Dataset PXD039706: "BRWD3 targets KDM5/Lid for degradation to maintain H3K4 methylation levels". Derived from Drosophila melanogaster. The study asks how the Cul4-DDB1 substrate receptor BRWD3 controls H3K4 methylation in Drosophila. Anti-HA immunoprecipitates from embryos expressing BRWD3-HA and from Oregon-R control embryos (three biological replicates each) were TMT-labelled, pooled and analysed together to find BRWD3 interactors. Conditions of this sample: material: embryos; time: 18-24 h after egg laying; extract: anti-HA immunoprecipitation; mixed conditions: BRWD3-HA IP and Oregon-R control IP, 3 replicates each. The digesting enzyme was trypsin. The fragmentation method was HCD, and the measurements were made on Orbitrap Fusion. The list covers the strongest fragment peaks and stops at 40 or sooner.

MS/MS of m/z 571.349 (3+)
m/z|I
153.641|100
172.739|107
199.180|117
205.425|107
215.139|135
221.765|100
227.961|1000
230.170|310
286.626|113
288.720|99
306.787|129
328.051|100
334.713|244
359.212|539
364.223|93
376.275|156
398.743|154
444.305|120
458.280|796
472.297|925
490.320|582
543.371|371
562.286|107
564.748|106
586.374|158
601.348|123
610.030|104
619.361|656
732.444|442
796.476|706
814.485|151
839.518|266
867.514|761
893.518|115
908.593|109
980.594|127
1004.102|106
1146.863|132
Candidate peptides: {"(tmt)-IDIPAGAILENK(tmt)": "high"}
Molecular formula: C72[13C]8H136N16[15N]2O22; Matched intensity: 50%; Stretches of unproven order: I1-D2, I3-G6
Fragment annotation: 458.280 is b2; 867.514 is b7; 796.476 is b6; 619.361 is y3; 490.320 is y2; 732.444 is y4; 543.371 is a3; 230.170 is intact tag; 839.518 is a7; 376.275 is y1; 980.594 is b8; 601.348 is y3-H2O